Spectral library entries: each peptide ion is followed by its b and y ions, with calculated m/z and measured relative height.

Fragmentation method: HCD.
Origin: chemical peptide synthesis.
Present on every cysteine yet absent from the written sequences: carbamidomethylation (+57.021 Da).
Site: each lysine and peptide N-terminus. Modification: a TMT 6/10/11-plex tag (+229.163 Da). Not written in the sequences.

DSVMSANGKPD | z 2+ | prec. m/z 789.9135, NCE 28
231.098 (400) <y2>
345.197 (1801) <b1>
432.229 (900) <b2>
531.298 (1600) <b3>
588.355 (200) <y3>
645.377 (800) <y4>
662.338 (1400) <b4>
674.868 (10000) <b9(2+)>
723.395 (300) <b10(2+)>
749.370 (600) <b5>
759.420 (900) <y5>
820.407 (600) <b6>
830.457 (700) <y6>
917.489 (1200) <y7>
934.450 (500) <b7>
991.472 (300) <b8>
1048.529 (900) <y8>
1147.598 (200) <y9>
1234.630 (600) <y10>

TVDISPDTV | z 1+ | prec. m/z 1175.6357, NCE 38
219.134 (200) <y2>
331.218 (2100) <b1>
430.286 (900) <b2>
431.214 (200) <y4>
518.246 (100) <y5>
545.313 (10000) <b3>
658.397 (1500) <b4>
745.429 (1200) <b5>
957.509 (400) <b7>

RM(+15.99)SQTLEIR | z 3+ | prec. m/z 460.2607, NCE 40
175.119 (6802) <y1>
193.639 (1700) <b1(2+)>
288.203 (10000) <y2>
310.673 (100) <b3(2+)>
374.702 (200) <b4(2+)>
386.271 (300) <b1>
417.246 (3101) <y3>
425.226 (500) <b5(2+)>
481.768 (300) <b6(2+)>
530.330 (3000) <y4>
546.289 (400) <b7(2+)>
631.377 (2600) <y5>
759.436 (1100) <y6>
846.468 (1500) <y7>

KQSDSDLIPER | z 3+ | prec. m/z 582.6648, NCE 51
175.119 (10000) <y1>
294.218 (700) <b1(2+)>
304.162 (500) <y2>
358.247 (700) <b2(2+)>
401.214 (4600) <y3>
401.763 (500) <b3(2+)>
459.276 (3899) <b4(2+)>
472.738 (100) <y8(2+)>
502.792 (700) <b5(2+)>
514.298 (1000) <y4>
560.306 (9502) <b6(2+)>
587.428 (600) <b1>
616.848 (200) <b7(2+)>
627.382 (3999) <y5>
673.390 (100) <b8(2+)>
742.409 (300) <y6>
829.441 (1400) <y7>
917.546 (400) <b4>
944.468 (500) <y8>
1031.500 (300) <y9>
1119.605 (1000) <b6>
1159.559 (100) <y10>

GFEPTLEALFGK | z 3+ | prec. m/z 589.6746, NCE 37
290.686 (200) <y3(2+)>
376.276 (2100) <y1>
433.297 (9702) <y2>
563.303 (3701) <b3>
580.366 (10000) <y3>
660.355 (300) <b4>
693.450 (2000) <y4>
761.403 (5498) <b5>
764.487 (900) <y5>
874.487 (2300) <b6>
893.529 (500) <y6>
1003.530 (2500) <b7>
1074.567 (2500) <b8>
1187.651 (300) <b9>

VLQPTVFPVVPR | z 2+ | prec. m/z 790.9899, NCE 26
175.119 (392) <y1>
272.172 (1569) <y2>
329.239 (6274) <b1>
371.240 (392) <y3>
442.323 (4509) <b2>
567.361 (1372) <y5>
570.381 (10000) <b3>
714.430 (980) <y6>
768.482 (392) <b5>
867.550 (1177) <b6>
1011.599 (6665) <y9>
1014.619 (1177) <b7>
1139.657 (1765) <y10>
1252.741 (2942) <y11>
1309.808 (980) <b10>

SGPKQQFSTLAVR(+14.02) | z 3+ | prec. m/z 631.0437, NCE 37
189.135 (10000) <y1>
288.203 (400) <y2>
317.202 (2300) <b1>
359.240 (600) <y3>
374.224 (1400) <b2>
414.771 (2000) <b4(2+)>
468.269 (200) <y8(2+)>
472.324 (500) <y4>
478.800 (2600) <b5(2+)>
542.829 (3701) <b6(2+)>
573.372 (700) <y5>
616.364 (3101) <b7(2+)>
659.880 (1899) <b8(2+)>
660.404 (2300) <y6>
710.403 (3701) <b9(2+)>
759.454 (1100) <y11(2+)>
766.945 (2600) <b10(2+)>
787.964 (1700) <y12(2+)>
802.464 (3601) <b11(2+)>
807.472 (1200) <y7>
828.534 (100) <b4>
851.998 (1000) <b12(2+)>
935.531 (700) <y8>
1063.589 (500) <y9>
1419.800 (100) <b9>